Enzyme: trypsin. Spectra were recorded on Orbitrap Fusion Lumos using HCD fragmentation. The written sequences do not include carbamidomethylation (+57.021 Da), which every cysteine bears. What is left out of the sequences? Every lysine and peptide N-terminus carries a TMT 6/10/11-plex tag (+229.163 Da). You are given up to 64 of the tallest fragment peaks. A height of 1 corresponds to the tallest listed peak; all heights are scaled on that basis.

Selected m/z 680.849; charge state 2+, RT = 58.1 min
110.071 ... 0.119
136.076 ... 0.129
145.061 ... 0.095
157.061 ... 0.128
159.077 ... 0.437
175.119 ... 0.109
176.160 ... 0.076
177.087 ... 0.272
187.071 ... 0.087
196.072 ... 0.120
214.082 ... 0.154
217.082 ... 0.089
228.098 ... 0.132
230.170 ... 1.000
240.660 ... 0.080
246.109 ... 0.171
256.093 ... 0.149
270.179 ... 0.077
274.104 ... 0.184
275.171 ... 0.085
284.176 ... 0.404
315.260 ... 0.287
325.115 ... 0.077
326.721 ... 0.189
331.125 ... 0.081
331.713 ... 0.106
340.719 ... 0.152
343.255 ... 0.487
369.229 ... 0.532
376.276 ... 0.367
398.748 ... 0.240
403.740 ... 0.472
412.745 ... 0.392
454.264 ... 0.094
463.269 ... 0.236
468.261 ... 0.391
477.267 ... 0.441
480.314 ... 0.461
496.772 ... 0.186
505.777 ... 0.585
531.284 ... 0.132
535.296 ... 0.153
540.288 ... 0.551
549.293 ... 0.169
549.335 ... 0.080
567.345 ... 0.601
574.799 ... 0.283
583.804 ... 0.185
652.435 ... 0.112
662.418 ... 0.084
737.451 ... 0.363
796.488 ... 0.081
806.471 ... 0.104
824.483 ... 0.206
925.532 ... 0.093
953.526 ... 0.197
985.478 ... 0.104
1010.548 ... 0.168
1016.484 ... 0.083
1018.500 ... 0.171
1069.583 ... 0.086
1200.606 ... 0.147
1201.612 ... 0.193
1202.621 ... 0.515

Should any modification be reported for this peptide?
No reportable modification.

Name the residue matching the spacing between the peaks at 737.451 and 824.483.
They sit 87.032 apart, and that matches serine (S) (residue mass 87.032).

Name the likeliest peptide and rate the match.
LHSLGSEGSSAS
Certainty: very strong, 99%

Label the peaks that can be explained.
imm H (110.071); int. GS (145.061); y2-H2O (159.077); y2 (177.087); int. EG (187.071); int. SE (217.082); cleaved tag (230.170); y3-H2O (246.109); int. GSE-H2O (256.093); int. GSE (274.104); a1 (315.260); int. GSEG (331.125); b1 (343.255); b6-H2O 2+ (403.740); b6 2+ (412.745); b7-H2O 2+ (468.261); b7 2+ (477.267); b2 (480.314); b8-H2O 2+ (496.772); b8 2+ (505.777); b9-H2O 2+ (540.288); b9 2+ (549.293); b3-H2O (549.335); b3 (567.345); b10-H2O 2+ (583.804); b4-H2O (662.418); b5 (737.451); a6 (796.488); b6-H2O (806.471); b6 (824.483); a7 (925.532); b7 (953.526); b8 (1010.548)